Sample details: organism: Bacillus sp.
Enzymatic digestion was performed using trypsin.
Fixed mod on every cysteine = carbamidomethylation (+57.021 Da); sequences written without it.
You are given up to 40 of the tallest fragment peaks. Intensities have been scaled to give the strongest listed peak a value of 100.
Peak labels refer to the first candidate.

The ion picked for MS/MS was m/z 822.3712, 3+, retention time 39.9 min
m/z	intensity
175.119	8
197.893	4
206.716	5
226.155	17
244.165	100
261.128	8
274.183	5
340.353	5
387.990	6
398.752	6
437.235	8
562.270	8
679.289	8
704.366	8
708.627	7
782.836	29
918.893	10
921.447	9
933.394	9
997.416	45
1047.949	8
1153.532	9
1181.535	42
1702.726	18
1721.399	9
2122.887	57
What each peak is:
  244.165 y(2)
  997.416 b(17)++
  1181.535 b(11)
  782.836 b(14)++
  226.155 y(2)-H2O
  1153.532 a(11)
Possible identities: {"SNTQGRGTFTMHMDHYEEVPK": "high"}
Chemical formula: C104H157N31O35S2
Monoisotopic mass: 2464.0900 Da
Intensity explained: 54%
Bond coverage: 4 of 20
Neutral mass: 2464.092 Da
Stretches of unproven order: S1-M11, H12-D14, H15-E17, E18-V19, P20-K21